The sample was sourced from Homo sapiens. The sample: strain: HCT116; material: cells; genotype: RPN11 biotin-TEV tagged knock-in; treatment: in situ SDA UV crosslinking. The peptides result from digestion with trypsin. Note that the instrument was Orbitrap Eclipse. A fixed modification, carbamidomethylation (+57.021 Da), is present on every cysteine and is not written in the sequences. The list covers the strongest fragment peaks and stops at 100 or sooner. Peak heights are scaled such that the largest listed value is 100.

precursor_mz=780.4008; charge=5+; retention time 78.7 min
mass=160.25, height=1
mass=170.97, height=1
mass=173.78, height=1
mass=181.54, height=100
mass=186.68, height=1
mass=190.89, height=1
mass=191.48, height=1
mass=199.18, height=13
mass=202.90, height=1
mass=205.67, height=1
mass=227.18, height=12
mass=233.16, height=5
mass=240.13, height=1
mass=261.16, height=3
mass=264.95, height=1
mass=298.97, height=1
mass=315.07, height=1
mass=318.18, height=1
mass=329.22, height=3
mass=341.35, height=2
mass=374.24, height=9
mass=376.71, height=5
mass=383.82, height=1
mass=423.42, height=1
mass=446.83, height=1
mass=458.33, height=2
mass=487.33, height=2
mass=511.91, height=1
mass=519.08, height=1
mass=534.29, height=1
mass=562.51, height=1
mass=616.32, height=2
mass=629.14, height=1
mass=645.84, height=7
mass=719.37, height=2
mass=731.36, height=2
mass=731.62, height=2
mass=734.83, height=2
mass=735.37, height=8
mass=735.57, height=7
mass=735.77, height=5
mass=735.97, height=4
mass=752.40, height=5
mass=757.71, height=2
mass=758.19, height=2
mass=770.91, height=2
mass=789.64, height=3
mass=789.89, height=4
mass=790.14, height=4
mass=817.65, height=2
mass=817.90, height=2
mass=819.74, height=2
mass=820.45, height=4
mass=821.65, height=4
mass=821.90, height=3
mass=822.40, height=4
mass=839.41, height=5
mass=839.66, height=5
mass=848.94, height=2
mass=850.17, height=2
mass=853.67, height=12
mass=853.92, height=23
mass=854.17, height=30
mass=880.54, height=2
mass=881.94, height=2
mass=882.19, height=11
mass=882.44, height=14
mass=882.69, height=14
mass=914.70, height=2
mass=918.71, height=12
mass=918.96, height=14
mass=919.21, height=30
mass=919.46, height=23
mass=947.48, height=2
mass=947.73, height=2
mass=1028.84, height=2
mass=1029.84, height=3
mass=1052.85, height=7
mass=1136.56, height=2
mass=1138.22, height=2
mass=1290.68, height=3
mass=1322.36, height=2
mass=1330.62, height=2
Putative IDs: {"LLFLGAQAYLDHVWDEGCAVVHLPESPKPGPTGAPR": "fairly high, 90%"}
Mass error: +0.1 ppm
Protein: Apoptosis regulatory protein Siva (SIVA1, O15304)
Protein positions: 45-80
Protein's organism: Homo sapiens
Neutral mass: 3896.968 Da
Order taken from the database: G5-A8, Y9-V13, E16-V20, H22-L23, P24-K28, P29-R36
Fragment matches: a2 = 199.18, b2 = 227.18, b3 = 374.24, y8²⁺ = 376.71, b4 = 487.33, y13²⁺ = 645.84, y21³⁺ = 719.37, y8 = 752.40, y22³⁺ = 757.71, y15²⁺ = 770.91, y23³⁺ = 819.74, y16²⁺ = 820.45, y28³⁺ = 1028.84, y13 = 1290.68